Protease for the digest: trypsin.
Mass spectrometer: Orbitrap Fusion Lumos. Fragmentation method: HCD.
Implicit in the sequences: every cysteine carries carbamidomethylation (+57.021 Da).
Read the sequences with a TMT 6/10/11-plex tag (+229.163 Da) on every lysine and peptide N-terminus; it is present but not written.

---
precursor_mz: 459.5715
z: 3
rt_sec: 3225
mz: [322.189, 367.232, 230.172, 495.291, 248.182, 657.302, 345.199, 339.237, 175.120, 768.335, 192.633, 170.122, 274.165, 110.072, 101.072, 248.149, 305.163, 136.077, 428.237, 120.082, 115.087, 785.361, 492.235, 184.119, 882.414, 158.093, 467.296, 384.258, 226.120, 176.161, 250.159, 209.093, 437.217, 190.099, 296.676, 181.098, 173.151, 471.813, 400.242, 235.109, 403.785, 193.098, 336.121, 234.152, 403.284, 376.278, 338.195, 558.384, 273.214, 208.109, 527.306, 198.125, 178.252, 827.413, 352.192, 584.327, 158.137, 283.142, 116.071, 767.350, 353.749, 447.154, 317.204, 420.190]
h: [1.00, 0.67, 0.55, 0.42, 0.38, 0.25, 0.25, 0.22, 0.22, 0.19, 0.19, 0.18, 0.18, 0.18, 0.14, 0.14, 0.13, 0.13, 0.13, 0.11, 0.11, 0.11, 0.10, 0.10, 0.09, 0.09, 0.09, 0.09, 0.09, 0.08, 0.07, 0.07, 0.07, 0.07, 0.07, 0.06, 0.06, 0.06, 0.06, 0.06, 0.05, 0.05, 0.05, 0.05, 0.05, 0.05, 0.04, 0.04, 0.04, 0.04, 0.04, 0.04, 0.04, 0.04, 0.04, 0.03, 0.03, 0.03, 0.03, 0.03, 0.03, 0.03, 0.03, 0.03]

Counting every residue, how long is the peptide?
Length: 9 residues.

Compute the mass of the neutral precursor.
In daltons, 1375.693, from (m/z − 1.00728) × 3.

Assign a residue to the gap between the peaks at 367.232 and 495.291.
They sit 128.059 apart, and that matches glutamine (Q) (residue mass 128.059).

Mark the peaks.
| m/z | ion |
|---|---|
| 175.120 | y1 +R |
| 322.189 | y2 +F |
| 437.217 | y3 +D |
| 657.302 | y5 +GY |
| 785.361 | y6 +Q |
| 882.414 | y7 +P |
| 367.232 | b1 +H |
| 184.119 | b1^2 |
| 495.291 | b2 +Q |
| 248.149 | b2^2 |
| 296.676 | b3^2 +P |
| 158.093 | y1-17 |
| 305.163 | y2-17 |
| 420.190 | y3-17 |
| 767.350 | y6-18 |
| 768.335 | y6-17 |
| 352.192 | b4-17^2 |
| 339.237 | a1 |
| 467.296 | a2 |
| 198.125 | internal-QP-28 |
| 226.120 | internal-QP |
| 283.142 | internal-PQG |
| 336.121 | internal-GYD |
| 101.072 | Imm-Q |
| 110.072 | Imm-H |
| 120.082 | Imm-F |
| 136.077 | Imm-Y |
| 230.172 | intact tag |

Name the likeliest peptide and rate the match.
1. HQPQGYDFR, probability 0.99

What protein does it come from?
Uncharacterized protein (Dhaf_0967, B8FYE1), residues 27 to 35.

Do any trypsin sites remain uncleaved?
No, none.

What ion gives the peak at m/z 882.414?
The ion at m/z 882.414 is y7, corresponding to the last 7 residues (PQGYDFR), charge 1+.

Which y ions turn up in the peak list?
y1, y2, y3, y5, y6 and y7.